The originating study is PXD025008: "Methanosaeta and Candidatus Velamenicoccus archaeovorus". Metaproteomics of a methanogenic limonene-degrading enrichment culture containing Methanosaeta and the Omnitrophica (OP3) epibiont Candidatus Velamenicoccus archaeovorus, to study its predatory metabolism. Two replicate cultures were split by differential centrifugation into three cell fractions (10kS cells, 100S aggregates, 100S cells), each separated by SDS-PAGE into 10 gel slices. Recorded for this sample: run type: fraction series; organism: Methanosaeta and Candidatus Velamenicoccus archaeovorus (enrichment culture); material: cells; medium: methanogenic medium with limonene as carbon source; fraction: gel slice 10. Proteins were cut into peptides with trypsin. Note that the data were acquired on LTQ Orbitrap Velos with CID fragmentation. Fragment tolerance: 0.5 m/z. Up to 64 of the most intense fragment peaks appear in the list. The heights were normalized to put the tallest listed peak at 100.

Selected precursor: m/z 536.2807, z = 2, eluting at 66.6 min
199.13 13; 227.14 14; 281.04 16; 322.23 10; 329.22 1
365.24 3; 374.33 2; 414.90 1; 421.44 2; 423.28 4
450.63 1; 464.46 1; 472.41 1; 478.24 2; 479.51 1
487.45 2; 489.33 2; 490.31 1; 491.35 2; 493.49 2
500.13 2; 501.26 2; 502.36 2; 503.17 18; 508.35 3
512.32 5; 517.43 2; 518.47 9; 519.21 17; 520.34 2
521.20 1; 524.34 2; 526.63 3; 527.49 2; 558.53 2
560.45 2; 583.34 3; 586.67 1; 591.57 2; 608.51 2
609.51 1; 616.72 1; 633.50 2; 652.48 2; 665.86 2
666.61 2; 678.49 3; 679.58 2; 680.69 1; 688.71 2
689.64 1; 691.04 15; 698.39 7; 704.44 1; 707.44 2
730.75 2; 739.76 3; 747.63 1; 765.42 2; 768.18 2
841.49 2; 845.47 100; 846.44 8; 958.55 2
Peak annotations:
365.24  y3
512.32  y4
583.34  y5
698.39  y6
845.47  y7
423.28  y7++
227.14  b2
374.33  b3
489.33  b4
560.45  b5
707.44  b6
199.13  a2
846.44  y7 M+1
Candidates:
* LIFDAFSMK: very high, 99%
Modifications: none; Formula: C51H78N10O13S; Share of listed intensity explained: 50%; Bonds covered: 5 of 8; Measured neutral mass: 1070.547 Da; Order not shown by the fragments: S7-K9